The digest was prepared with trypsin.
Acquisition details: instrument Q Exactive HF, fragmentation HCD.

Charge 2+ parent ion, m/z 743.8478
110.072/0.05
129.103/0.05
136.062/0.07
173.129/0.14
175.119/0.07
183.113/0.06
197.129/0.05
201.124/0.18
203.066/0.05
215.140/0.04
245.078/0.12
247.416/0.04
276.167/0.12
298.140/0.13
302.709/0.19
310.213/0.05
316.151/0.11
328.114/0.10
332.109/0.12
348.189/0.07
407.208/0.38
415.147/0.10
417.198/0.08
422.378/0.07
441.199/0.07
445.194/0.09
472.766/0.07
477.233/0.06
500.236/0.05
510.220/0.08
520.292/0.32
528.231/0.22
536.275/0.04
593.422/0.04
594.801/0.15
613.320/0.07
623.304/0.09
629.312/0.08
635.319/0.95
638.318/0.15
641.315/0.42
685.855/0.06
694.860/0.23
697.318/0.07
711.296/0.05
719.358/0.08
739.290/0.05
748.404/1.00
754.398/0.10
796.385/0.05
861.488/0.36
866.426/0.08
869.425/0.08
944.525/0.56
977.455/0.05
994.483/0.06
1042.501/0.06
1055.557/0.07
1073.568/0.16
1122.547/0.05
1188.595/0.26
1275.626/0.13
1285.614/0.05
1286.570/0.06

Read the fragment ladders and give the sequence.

Precursor at m/z 743.8478 and 2+, hence neutral mass 1485.681 Da.

y series read C-terminus first; origin at water plus a proton (19.018):
y1 175.119: +156.101 = R
y2 276.167: +101.048 = T
y3 407.208: +131.041 = M
y4 520.292: +113.084 = L/I
y5 635.319: +115.027 = D
y6 748.404: +113.085 = L/I
y7 861.488: +113.084 = L/I
y8 1042.501: +181.013 = T(+79.97)
y10 1286.570: +244.069 = a gap consistent with D + E, or M(+15.99) + P
From the last y ion to the whole peptide (MH+): 200.12 = a gap consistent with L/I + S, or T + V

b series, read from the N-terminus, beginning at a proton (1.007):
b2 201.124: +200.117 = a gap consistent with L/I + S, or T + V
b3 316.151: +115.027 = D
b4 445.194: +129.043 = E
b6 739.290: +294.096 = a gap consistent with F + M(+15.99), or M + Y

What the steps support is (200.117 Da)DET(ph)LLDLMTR; they leave the rest open. Leu and Ile weigh the same, so both are written L.

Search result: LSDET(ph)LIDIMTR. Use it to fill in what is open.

LS weighs 200.116, for the gap of 200.117.
Its calculated mass is 1485.679 Da, and the precursor gives 1485.681.

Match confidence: 99%
Ions assigned:
a2+: 173.13
y1+: 175.12
b2-H2O+: 183.11
b2+: 201.12
int(SD): 203.07
int(DE): 245.08
y2+: 276.17
b3-H2O+: 298.14
b3+: 316.15
int(SDE): 332.11
y3+: 407.21
a4+: 417.20
b4+: 445.19
y8-H3PO4++: 472.77
y4+: 520.29
b5-H3PO4+: 528.23
y10-H3PO4++: 594.80
y5+: 635.32
y11-H3PO4++: 638.32
b6-H3PO4+: 641.32
p-H3PO4++: 694.86
a6+: 711.30
b6+: 739.29
y6+: 748.40
b7-H3PO4+: 754.40
y7+: 861.49
b8-H3PO4+: 869.43
y8-H3PO4+: 944.53
y8+: 1042.50
y9-H3PO4+: 1073.57
y10-H3PO4+: 1188.60
y11-H3PO4+: 1275.63
y10+: 1286.57